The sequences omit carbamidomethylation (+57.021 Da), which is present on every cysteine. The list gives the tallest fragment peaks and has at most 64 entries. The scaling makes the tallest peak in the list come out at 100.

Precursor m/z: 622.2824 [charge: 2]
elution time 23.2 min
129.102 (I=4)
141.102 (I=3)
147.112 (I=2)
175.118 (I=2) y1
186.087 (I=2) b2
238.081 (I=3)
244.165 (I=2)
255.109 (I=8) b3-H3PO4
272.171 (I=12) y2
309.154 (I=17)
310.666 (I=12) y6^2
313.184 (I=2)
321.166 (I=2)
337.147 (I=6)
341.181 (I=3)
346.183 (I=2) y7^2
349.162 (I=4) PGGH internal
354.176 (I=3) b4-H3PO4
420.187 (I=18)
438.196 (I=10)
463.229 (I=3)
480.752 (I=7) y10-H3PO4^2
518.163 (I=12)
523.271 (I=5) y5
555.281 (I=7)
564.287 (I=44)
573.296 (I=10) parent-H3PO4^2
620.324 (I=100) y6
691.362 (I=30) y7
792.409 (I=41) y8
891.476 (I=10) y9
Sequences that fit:
  QGS(ph)VTAPGGHPR | very strong
Modifications: phosphorylation on S3
Monoisotopic mass: 1242.5506 Da
Share of listed intensity explained: 64%
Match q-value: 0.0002
Protein's organism: Homo sapiens
Observed mass: 1242.550 Da
Residues the ladder does not order: Q1-G2, G8-H10

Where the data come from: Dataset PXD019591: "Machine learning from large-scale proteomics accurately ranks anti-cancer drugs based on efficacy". The biological material was derived from Homo sapiens. Cleaved with trypsin. The peptides were measured on Q Exactive Plus.